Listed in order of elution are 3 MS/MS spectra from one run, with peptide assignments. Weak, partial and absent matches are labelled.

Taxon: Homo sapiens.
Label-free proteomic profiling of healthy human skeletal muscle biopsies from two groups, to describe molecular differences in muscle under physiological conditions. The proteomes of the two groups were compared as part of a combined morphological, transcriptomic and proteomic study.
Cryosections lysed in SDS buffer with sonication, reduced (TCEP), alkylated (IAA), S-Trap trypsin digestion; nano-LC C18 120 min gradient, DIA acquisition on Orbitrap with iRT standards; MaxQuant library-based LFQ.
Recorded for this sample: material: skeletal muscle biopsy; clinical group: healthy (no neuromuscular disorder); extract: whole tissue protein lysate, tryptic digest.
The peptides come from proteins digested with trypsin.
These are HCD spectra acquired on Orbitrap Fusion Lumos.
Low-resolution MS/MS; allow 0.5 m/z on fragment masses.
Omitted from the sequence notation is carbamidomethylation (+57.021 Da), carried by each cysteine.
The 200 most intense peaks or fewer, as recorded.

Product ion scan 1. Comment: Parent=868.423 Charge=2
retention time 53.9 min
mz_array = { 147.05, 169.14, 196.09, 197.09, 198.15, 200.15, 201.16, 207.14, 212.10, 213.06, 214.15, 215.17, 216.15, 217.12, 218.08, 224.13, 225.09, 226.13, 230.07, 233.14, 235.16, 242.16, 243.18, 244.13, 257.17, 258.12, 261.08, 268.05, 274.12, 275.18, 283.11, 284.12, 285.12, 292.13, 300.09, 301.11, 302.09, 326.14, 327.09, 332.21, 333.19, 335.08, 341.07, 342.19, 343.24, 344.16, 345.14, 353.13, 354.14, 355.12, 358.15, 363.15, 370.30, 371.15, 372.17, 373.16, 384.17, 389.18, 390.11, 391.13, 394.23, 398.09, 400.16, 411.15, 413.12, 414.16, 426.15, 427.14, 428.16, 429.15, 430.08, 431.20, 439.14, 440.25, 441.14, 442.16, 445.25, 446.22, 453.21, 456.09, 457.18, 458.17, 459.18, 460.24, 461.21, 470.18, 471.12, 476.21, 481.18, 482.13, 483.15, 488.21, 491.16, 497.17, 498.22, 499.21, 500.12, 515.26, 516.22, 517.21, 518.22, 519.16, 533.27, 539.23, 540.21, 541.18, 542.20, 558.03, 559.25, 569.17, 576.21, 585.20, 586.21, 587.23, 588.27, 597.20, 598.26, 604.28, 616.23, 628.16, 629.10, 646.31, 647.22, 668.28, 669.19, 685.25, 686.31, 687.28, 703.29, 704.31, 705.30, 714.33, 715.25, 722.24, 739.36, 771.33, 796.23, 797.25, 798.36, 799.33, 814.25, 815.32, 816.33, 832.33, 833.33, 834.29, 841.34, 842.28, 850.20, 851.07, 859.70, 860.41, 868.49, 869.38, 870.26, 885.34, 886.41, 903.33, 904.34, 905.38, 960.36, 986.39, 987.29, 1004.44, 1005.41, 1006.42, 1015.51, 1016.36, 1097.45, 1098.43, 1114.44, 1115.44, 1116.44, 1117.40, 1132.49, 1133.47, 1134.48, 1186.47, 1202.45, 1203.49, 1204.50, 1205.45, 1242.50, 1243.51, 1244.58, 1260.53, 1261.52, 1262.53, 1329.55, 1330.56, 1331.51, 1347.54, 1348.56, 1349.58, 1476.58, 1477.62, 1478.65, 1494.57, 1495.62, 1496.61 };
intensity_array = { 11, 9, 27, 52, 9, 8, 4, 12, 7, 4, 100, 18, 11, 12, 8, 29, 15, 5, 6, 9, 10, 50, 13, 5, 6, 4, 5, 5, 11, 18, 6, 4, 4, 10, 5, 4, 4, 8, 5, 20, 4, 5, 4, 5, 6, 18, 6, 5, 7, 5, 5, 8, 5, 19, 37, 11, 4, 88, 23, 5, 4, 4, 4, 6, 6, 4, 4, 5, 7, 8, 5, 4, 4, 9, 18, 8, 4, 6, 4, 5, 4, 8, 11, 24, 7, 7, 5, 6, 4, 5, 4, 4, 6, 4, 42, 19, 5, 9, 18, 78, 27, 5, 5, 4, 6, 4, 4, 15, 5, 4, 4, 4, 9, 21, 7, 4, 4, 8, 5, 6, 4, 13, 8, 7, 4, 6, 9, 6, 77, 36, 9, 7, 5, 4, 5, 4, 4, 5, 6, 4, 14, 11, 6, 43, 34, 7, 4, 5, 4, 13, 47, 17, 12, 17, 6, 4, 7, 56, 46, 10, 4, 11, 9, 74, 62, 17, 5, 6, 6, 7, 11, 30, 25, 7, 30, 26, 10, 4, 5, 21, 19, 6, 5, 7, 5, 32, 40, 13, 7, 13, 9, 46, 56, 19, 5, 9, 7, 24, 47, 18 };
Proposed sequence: QLFSGAQTAEGEGAGGGAK (0.90)
Peak assignments: y1 = 147.05 | a2 = 214.15 | y2 = 218.08 | b2-H2O = 224.13 | b2 = 242.16 | y3 = 275.18 | y4 = 332.21 | b3-H2O or y5-H2O = 371.15 | b3-NH3 or y5-NH3 = 372.17 | y5 or b3 = 389.18 | b4-H2O = 458.17 | b4-NH3 = 459.18 | y6 = 460.24 | y6 13C = 461.21 | b4 = 476.21 | b5-H2O = 515.26 | b5-NH3 = 516.22 | y7 = 517.21 | y7 13C = 518.22 | b5 = 533.27 | b6-H2O = 586.21 | b6-NH3 = 587.23 | b6-NH3 13C = 588.27 | b6 = 604.28 | y8 = 646.31 | y9-H2O = 685.25 | y9-NH3 = 686.31 | y9 = 703.29 | y9 13C = 704.31 | b7-H2O = 714.33 | y10 = 832.33 | precursor-H2O++ = 859.70 | y11-H2O = 885.34 | y11 = 903.33 | y12-H2O = 986.39 | y12-H2O 13C = 987.29 | y12 = 1004.44 | b10-H2O = 1015.51 | y13-H2O = 1114.44 | y13 = 1132.49 | y13 13C = 1133.47 | y14-NH3 = 1186.47 | b12-NH3 = 1202.45 | y14 = 1203.49 | y14 13C = 1204.50 | y15-H2O = 1242.50 | y15-NH3 = 1243.51 | y15-NH3 13C = 1244.58 | y15 = 1260.53 | b14-NH3 or y16-NH3 = 1330.56 | y16 = 1347.54 | y17-H2O = 1476.58 | y17-NH3 = 1477.62 | y17-NH3 13C = 1478.65 | y17 = 1494.57

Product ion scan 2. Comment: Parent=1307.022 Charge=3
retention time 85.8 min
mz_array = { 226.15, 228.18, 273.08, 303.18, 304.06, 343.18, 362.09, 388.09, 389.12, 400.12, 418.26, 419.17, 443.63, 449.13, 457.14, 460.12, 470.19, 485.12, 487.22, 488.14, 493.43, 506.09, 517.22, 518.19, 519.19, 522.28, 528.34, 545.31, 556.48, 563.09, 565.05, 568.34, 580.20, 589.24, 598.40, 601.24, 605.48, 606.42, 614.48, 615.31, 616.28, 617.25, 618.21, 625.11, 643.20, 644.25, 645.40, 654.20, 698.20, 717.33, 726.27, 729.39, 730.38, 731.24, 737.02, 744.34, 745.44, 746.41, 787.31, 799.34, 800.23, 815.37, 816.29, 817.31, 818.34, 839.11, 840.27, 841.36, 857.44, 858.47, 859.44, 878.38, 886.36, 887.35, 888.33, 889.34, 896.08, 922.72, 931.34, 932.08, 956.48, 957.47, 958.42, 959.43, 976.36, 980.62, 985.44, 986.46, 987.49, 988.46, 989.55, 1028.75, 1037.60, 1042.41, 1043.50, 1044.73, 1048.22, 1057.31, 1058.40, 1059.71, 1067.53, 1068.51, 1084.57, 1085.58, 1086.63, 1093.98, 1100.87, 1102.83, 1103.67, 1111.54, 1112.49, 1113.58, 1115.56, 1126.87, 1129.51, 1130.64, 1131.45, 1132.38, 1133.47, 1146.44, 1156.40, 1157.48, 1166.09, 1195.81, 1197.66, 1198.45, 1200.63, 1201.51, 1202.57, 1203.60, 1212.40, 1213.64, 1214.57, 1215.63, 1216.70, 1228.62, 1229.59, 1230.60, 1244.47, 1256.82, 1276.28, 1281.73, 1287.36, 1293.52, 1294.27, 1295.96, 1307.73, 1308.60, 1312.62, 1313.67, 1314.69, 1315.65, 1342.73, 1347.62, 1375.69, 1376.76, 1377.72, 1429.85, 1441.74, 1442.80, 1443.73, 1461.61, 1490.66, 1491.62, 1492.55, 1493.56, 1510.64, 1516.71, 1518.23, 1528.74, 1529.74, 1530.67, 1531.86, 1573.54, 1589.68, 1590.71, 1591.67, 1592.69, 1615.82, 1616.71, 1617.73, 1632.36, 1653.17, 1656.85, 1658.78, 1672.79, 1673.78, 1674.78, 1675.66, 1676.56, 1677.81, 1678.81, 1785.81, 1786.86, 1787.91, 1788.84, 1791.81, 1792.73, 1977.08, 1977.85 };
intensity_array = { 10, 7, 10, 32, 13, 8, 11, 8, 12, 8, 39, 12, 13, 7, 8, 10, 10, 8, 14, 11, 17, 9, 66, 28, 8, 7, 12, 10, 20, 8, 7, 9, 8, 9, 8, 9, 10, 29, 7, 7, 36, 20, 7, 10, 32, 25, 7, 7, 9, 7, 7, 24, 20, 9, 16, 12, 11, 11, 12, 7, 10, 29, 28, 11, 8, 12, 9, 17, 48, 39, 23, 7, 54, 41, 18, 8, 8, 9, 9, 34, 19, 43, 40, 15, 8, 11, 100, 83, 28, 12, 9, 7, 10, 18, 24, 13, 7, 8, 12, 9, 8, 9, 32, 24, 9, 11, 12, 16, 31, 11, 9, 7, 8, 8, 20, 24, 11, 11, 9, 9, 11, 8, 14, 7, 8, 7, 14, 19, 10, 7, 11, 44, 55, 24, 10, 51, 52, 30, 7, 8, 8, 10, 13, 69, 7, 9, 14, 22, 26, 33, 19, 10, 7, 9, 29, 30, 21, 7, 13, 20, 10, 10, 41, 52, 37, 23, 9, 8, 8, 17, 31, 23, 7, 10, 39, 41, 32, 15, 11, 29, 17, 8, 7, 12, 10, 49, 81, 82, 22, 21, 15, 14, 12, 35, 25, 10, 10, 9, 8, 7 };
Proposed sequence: HNIQALLKDSIVQLCTARPERPM(ox)AFLREYFER isolated at M+1 (0.15) or HNIQALLKDSIVQLCTARP(ox)ERPMAFLREYFER isolated at M+1 (0.15) or HNIQALLKDSIVQLCTARPERP(ox)MAFLREYFER isolated at M+1 (0.10)
These differ only in where the modification sits.
Peak assignments (best match): b4 = 493.43 | b9++ = 517.22 | y4 = 614.48 | y5-NH3 = 726.27 | y21+++ = 896.08 | b21-H2O++ or y9-NH3 = 1213.64 | y19++ = 1229.59 | y20++ = 1293.52 | b13-H2O = 1442.80 | b13-H2O 13C = 1443.73 | b26++ = 1510.64 | b28++ = 1653.17

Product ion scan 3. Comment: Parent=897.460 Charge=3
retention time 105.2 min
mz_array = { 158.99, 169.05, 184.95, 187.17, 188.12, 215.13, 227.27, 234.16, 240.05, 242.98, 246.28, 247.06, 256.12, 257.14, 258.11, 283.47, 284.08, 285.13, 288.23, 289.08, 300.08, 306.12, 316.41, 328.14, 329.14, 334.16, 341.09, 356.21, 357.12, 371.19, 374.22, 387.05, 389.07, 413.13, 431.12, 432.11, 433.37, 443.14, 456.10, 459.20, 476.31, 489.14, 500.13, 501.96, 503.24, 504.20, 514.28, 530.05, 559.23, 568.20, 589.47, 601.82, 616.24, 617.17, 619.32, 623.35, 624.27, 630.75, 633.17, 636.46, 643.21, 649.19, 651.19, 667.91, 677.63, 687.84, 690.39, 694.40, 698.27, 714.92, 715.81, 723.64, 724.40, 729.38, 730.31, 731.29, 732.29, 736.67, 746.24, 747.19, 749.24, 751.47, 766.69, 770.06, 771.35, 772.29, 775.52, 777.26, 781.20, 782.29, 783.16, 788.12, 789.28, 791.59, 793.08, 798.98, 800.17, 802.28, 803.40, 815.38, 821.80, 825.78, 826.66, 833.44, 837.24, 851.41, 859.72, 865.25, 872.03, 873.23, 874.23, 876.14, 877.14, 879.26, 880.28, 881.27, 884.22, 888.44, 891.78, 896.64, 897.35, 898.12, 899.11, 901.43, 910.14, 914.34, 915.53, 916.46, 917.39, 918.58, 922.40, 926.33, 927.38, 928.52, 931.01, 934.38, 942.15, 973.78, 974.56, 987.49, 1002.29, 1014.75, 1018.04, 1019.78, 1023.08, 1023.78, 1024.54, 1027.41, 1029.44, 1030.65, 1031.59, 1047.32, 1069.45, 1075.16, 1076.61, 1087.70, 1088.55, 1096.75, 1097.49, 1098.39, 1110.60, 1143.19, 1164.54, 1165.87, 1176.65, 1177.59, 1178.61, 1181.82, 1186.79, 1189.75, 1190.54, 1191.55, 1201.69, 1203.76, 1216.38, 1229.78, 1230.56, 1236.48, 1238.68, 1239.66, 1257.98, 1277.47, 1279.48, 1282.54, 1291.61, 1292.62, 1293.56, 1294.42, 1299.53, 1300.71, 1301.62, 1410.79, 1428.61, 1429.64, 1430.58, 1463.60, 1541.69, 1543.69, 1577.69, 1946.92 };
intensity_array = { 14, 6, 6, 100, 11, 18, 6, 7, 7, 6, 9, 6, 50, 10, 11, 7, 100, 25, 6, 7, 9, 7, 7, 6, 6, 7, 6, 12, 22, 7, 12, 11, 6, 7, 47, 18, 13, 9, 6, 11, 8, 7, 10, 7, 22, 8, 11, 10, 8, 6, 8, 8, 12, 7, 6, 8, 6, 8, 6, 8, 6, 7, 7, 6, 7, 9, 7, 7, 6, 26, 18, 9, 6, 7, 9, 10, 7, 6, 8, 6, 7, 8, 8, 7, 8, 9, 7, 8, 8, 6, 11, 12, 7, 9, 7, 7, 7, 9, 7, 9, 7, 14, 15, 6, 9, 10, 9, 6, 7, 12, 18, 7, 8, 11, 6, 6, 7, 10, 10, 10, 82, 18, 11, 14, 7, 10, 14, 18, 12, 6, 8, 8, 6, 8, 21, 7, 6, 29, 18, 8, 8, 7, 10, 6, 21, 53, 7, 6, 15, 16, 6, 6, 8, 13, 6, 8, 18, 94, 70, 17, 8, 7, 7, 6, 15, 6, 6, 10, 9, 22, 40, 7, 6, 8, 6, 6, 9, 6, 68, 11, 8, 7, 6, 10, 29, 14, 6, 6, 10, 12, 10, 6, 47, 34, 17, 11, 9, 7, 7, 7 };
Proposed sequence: TIPWFVSDTTIHDFNWLIEQVK isolated at M+1 (0.85)
Peak assignments: imm(W) = 158.99 | a2 = 187.17 | b2 = 215.13 | y2 = 246.28 | a3 = 284.08 | y3-H2O = 356.21 | y3-NH3 = 357.12 | y3 = 374.22 | y4 = 503.24 | y4 13C = 504.20 | y5 = 616.24 | y11++ = 714.92 | y6 = 729.38 | y12++ = 771.35 | y7 = 915.53 | y16++ = 973.78 | y17++ = 1023.08 | y8 or b9-H2O = 1029.44 | y18++ = 1096.75 | y9 = 1176.65 | y9 13C = 1177.59 | y19++ = 1189.75 | y10 = 1291.61 | y10 13C = 1292.62 | y11 = 1428.61 | y11 13C = 1429.64 | y12 = 1541.69